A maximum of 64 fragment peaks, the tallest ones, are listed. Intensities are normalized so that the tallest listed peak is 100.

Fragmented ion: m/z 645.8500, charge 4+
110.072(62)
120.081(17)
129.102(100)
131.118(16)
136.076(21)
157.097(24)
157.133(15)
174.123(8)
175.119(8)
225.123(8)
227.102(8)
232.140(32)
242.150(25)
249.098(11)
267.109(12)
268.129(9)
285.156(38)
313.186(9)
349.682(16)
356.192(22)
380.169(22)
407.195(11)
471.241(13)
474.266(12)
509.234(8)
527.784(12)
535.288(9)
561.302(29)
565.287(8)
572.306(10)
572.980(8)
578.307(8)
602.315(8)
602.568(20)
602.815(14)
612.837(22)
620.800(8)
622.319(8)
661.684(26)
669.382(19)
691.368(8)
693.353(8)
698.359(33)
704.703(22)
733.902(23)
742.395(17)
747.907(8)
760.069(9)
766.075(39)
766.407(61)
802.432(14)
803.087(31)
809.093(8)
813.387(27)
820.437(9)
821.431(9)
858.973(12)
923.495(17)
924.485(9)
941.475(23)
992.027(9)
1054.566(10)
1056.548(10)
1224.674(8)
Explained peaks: {"129.10": "a(1)", "110.07": "imm. H", "766.41": "y(20)(3+) 13C", "766.08": "y(20)(3+)", "285.16": "b(2)", "698.36": "y(6)", "232.14": "y(2)", "561.30": "y(5)", "813.39": "y(7)", "661.68": "y(17)(3+)", "157.10": "b(1)", "733.90": "y(13)(2+)", "941.48": "y(8)", "356.19": "b(3)", "704.70": "y(18)(3+)", "612.84": "y(11)(2+)", "669.38": "y(12)(2+)", "742.40": "y(19)(3+)", "923.50": "y(16)(2+)", "349.68": "y(6)(2+)", "802.43": "y(14)(2+)", "471.24": "y(8)(2+)", "267.11": "int EH", "474.27": "y(4)", "858.97": "y(15)(2+)", "527.78": "y(9)(2+)", "407.20": "y(7)(2+)", "249.10": "int EH-18", "1054.57": "y(9)", "1056.55": "y(18)(2+)", "268.13": "b(2)-17", "313.19": "int QAI", "820.44": "b(14)(2+)", "535.29": "y(14)(3+)", "992.03": "y(17)(2+)", "572.98": "y(15)(3+)", "509.23": "int IEHE", "175.12": "y(1)", "1224.67": "y(11)"}
Sequences that fit:
#1 [Carbamyl]-LQAIEHELHELGLLKDHSLEGR [high, 90%]
PTMs: carbamylation on the N-terminus
Molecular formula: C112H182N34O36
Theoretical neutral mass: 2579.3456 Da
Precursor mass error: +9.8 ppm
Explained intensity: 73%
Cleavages seen: 19 of 21
Protein: Glutaminyl-peptide cyclotransferase (QPCT, Q16769)
Position in protein: 271-292
Taxon: Homo sapiens
Order not fixed by the main ion series: G12-L13, L19-E20

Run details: The sample comes from Homo sapiens. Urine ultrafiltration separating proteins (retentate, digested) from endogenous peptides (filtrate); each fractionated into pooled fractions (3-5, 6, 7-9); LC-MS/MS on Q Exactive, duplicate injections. Ions fragmented via HCD.